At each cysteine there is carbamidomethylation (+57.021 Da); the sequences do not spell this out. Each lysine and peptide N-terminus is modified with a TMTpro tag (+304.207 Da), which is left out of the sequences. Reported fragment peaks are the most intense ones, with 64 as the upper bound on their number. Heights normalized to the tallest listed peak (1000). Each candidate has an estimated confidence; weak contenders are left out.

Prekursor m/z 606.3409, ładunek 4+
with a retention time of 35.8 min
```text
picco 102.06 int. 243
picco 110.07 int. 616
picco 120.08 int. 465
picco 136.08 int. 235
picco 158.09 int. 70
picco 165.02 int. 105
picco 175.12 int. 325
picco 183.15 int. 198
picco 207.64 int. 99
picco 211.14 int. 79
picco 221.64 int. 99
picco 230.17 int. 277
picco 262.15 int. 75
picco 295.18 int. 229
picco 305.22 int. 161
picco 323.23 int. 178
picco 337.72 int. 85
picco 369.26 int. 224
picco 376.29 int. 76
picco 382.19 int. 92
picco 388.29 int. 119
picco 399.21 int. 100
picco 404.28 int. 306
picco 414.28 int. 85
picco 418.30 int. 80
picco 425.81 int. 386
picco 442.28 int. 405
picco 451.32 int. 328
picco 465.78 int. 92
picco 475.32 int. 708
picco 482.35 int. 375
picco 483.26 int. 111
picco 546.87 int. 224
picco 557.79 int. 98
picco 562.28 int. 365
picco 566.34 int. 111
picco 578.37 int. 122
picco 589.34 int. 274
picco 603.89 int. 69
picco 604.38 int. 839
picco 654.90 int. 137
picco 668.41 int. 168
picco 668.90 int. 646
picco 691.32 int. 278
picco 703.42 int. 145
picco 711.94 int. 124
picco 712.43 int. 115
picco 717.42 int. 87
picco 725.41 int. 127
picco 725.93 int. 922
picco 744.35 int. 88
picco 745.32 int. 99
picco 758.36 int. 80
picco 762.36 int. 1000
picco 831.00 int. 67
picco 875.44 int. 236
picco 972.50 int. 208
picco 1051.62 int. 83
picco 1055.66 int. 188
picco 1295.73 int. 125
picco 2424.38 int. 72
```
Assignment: KILEDENPLAEYHSR
Probability correct: 99%
PTMs: only the fixed ones
Precursor error: +8.1 ppm
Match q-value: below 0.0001
From protein: Activating signal cointegrator 1 (Trip4, Q9QXN3)
Species: Mus musculus
Neutral mass: 2421.334 Da
Fragment assignments:
102.06	E immonium
110.07	H immonium
136.08	Y immonium
158.09	y1-NH3
175.12	y1
183.15	internal PL-CO
211.14	internal PL
262.15	y2
305.22	tag ion
369.26	b1++
382.19	y3-NH3
399.21	y3
425.81	b2++
482.35	b3++
546.87	b4++
562.28	y4
604.38	b5++
668.90	b6++
691.32	y5
717.42	b7-NH3++
725.93	b7++
744.35	y6-H2O
745.32	y6-NH3
762.36	y6
831.00	b9++
875.44	y7
972.50	y8

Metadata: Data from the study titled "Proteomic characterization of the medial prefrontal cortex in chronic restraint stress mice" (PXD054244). Sampled organism(s): Mus musculus. Conditions of this sample: material: medial prefrontal cortex. The proteins underwent trypsin digestion. MS/MS acquired on Orbitrap Fusion Lumos.